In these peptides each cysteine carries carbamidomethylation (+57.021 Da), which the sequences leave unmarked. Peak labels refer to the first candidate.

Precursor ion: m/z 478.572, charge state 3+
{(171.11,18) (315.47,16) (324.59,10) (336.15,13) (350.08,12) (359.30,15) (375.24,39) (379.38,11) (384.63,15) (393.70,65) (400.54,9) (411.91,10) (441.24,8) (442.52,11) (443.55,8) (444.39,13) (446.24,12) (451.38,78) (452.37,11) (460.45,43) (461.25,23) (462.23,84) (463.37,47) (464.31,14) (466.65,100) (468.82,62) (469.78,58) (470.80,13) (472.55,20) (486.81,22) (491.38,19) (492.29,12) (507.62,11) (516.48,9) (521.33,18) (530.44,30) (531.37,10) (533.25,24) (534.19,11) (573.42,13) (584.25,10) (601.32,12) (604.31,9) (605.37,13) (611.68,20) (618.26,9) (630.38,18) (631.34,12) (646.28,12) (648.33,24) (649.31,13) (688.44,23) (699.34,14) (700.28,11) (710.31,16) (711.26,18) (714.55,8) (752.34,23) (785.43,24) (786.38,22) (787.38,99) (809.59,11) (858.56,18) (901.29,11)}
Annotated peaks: y3 (375.24), y4 (462.23), y5 (533.25), y6 (648.33), y6^2 (324.59), b6 (699.34), b6^2 (350.08), b7^2 (393.70), b8^2 (451.38), b9^2 (486.81), b10^2 (530.44), b12^2 (630.38), y5 M+1 (534.19), y6 M+1 (649.31)
Ranking:
1. LHYGDLSDASSLR	confident
Mods: none
Elemental formula: C61H96N18O22
Calculated monoisotopic mass: 1432.6947 Da
Matched intensity: 30%
Bond coverage: 6 of 12
Protein match: GDP-mannose 4,6-dehydratase (KP509_34G056900, A0A8T2QK35)
Observed mass: 1432.694 Da

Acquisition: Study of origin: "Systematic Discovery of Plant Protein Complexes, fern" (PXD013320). Sample organism: Ceratopteris richardii. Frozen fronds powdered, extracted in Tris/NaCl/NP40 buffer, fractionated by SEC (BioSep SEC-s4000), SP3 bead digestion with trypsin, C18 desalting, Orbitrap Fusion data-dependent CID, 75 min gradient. Proteins were cut into peptides with trypsin. Mass spectrometer: Orbitrap Fusion. Fragment masses are of low resolution, good to about 0.5 m/z.